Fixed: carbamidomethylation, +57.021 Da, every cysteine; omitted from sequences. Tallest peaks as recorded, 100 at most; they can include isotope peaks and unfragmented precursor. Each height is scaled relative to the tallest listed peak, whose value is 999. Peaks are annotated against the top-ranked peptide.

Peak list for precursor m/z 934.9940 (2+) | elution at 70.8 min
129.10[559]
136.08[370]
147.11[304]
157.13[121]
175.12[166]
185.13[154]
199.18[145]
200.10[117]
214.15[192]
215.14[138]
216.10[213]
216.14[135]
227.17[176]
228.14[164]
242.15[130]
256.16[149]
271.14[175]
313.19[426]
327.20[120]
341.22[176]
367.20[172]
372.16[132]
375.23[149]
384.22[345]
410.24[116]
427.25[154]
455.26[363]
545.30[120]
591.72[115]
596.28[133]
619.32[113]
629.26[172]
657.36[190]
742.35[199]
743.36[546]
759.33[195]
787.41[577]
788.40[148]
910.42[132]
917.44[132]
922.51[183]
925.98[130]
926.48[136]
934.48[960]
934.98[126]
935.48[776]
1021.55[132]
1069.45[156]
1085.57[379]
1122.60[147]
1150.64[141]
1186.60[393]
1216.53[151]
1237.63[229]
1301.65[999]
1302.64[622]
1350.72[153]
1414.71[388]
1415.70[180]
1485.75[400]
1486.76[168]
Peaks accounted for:
mz,ion
1301.65,y11
313.19,b3
1485.75,y13
1186.60,y10
1414.71,y12
1085.57,y9
136.08,immonium Y
455.26,b5
384.22,b4
1237.63,y11-CH4SO
922.51,y8
1415.70,y12 13C
271.14,internal AQA
367.20,b4-NH3
1486.76,y13 13C
175.12,y1
185.13,b2
1350.72,y12-CH4SO
256.16,internal AAI
375.23,y3
1122.60,y10-CH4SO
926.48,parent-H2O++ 13C
925.98,parent-H2O++
934.98,parent++
157.13,a2
200.10,internal AQ
Match: LAQAAIDTYTM[Oxidation]TVVLSR
ID confidence: firm, 99%
PTMs: oxidation on M11 | Calculated monoisotopic mass: 1867.9713 Da | Mass error: +1.1 ppm | Bonds covered: 10 of 16 | Protein match: Very long-chain specific acyl-CoA dehydrogenase, mitochondrial (A0A7M7G2G8) | Organism: Nasonia vitripennis | Precursor neutral mass: 1867.973 Da | Order taken from the database: L1-A2, T10-V14, L15-S16

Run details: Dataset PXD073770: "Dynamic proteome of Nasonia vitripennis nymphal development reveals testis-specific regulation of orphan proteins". Species sampled: Nasonia vitripennis. The protein sample was treated with trypsin for digestion. For these measurements the instrument was Q Exactive HF.